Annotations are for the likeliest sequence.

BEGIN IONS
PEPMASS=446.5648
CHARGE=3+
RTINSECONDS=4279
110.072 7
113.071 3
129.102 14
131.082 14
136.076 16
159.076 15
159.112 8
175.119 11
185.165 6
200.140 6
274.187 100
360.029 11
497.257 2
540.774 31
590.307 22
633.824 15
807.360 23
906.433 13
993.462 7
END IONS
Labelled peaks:
m/z 175.12: y1
m/z 274.19: y2
m/z 497.26: y8++
m/z 540.77: y9++
m/z 590.31: y10++
m/z 633.82: y11++
m/z 159.08: b2
m/z 131.08: a2
m/z 136.08: imm. Y
Leading candidate: ASVSYLRGDDVR (0.99)
Modified residues: none
Chemical formula: C56H92N18O20
Explained intensity: 70%
Cleavages seen: 6 of 11
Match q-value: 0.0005
Residues the ladder does not order: Y5-D10

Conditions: The specimen is from Pseudomonas putida KT2440. Experimental condition: strain: PaW85 (KT2440 isogenic); material: whole cells; genotype: wild type; medium: M9 glucose + casamino acids; time: mid-log phase. Digestion protease: trypsin. Source instrument: LTQ Orbitrap XL.